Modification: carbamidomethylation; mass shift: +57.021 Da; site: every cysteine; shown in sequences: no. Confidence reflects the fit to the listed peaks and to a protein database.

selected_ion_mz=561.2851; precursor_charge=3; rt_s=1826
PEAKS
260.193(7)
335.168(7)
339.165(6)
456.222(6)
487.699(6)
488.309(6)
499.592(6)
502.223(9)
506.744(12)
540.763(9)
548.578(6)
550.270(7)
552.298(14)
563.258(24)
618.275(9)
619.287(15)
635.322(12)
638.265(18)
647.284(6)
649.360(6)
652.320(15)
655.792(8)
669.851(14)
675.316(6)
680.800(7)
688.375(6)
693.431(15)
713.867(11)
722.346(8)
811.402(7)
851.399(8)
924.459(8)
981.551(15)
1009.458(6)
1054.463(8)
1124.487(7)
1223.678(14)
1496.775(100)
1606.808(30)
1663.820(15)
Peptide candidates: {"GQASDIERHAEDIIK": "99%"}
PTMs: none | Molecular formula: C70H116N22O26 | Error: -5.7 ppm | Explained intensity: 30% | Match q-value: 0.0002 | Taxon: Caulobacter vibrioides | Neutral mass: 1680.833 Da | Order not shown by the fragments: G1-Q2, A3-S4, I6-E7, R8-E11, D12-K15
Fragment assignments: y4 at 488.309, y11^2 at 669.851, y8 at 981.551, y10 at 1223.678, y13 at 1496.775

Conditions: Sampled organism(s): Caulobacter vibrioides NA1000. Conditions of this sample: strain: NA1000; material: whole cells. The protease here was trypsin. These spectra were measured on timsTOF Pro.